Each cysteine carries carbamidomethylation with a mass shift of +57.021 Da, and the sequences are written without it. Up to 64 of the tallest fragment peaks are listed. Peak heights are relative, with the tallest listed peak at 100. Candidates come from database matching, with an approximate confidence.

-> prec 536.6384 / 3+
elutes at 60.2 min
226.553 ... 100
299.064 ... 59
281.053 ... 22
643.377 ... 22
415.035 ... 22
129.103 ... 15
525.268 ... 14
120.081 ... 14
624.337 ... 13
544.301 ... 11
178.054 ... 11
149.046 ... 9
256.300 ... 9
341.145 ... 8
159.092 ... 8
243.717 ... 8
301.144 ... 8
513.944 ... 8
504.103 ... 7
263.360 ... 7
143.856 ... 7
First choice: PDQAIVVEIVDGKPK [0.90]
Mods: none
Formula: C72H122N18O23
Theoretical neutral mass: 1606.8930 Da
Precursor mass error: +0.2 ppm
Matched intensity: 22%
Cleavages seen: 5 of 14
Protein match: 4Fe-4S dicluster domain-containing protein (CBS1_03520, A0ABX5QQZ7)
Residues: 53-67
Protein's organism: Fervidobacterium changbaicum
Termini: one end was not made by the enzyme
Peak labels: 544.301 is y5, 643.377 is y6, 341.145 is b3, 525.268 is b5, 624.337 is b6, 129.103 is y1-H2O

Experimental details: organism=Fervidobacterium changbaicum. The sample: strain: CBS-1; genome: CP026721. Enzymatic digestion was performed using trypsin. Instrument of acquisition: Orbitrap Exploris 480.